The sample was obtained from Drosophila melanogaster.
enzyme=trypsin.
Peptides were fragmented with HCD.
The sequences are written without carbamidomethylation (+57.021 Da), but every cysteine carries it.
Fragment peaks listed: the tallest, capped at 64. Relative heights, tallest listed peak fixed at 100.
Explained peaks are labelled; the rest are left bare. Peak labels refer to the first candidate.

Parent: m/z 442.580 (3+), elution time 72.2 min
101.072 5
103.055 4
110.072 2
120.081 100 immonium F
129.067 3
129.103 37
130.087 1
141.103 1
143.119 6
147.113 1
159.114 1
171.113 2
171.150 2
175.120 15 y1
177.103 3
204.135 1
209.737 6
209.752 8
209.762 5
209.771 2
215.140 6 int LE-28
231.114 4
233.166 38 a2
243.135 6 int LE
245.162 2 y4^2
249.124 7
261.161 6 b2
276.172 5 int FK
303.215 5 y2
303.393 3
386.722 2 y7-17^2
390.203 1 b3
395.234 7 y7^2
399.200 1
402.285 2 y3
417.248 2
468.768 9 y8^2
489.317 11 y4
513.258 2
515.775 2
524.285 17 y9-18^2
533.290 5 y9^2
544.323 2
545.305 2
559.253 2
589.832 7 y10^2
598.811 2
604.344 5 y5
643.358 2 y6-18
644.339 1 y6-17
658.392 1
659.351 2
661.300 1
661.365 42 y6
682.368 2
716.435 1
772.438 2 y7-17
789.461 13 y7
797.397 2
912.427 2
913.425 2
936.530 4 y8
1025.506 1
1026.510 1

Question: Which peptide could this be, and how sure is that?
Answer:
- FLEFKGDSVKR: secure

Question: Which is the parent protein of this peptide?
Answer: Succinate--CoA ligase [GDP-forming] subunit beta, mitochondrial (ScsbetaG, Q9V470), residues 195 to 205 (other genes whose proteins hold it: 1).

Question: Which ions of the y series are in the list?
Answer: y1, y2, y3, y4, y5, y6, y7, y8, y9 and y10.

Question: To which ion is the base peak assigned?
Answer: Peak m/z 120.081 -> immonium F: the immonium ion of phenylalanine.

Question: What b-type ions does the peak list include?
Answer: b2 and b3.